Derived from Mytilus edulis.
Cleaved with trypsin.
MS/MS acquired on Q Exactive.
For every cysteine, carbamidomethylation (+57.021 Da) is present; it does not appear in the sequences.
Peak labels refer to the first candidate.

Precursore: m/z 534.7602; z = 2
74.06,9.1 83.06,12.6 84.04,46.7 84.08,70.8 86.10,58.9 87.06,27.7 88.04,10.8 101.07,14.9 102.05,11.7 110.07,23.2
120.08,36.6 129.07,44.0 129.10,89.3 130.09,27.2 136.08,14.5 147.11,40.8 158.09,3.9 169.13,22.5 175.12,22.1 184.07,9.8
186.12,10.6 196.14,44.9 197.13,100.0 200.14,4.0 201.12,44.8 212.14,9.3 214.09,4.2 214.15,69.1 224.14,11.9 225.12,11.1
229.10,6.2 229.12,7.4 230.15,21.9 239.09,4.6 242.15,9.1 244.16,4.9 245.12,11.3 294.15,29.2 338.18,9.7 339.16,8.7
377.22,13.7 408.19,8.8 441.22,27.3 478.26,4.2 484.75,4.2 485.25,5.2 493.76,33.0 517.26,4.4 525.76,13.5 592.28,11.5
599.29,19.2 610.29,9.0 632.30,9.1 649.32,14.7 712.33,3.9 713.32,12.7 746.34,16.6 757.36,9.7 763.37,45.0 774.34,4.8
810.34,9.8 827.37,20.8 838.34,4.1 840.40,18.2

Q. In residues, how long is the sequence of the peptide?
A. Residue count: 9.

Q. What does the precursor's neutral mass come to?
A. 1067.506 Da, where the mass equals 2 times (m/z − 1.00728).

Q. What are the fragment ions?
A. 147.11: y1, 294.15: y2, 441.22: y3, 599.29: y5, 713.32: y6, 827.37: y7, 242.15: b2, 129.10: y1-18, 130.09: y1-17, 230.15: y2-64, 377.22: y3-64, 478.26: y4-64, 763.37: y7-64, 810.34: y7-17, 224.14: b2-18, 225.12: b2-17, 338.18: b3-18, 339.16: b3-17, 610.29: b6-18, 757.36: b7-18, 101.07: a1, 214.15: a2, 525.76: p-18(2+), 74.06: imm. T, 84.04: imm. Q-17, 84.08: imm. K-17, 86.10: imm. L/I, 87.06: imm. N, 120.08: imm. F

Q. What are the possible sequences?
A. QINNGTFM(+15.99)K
Reliability: high, 99%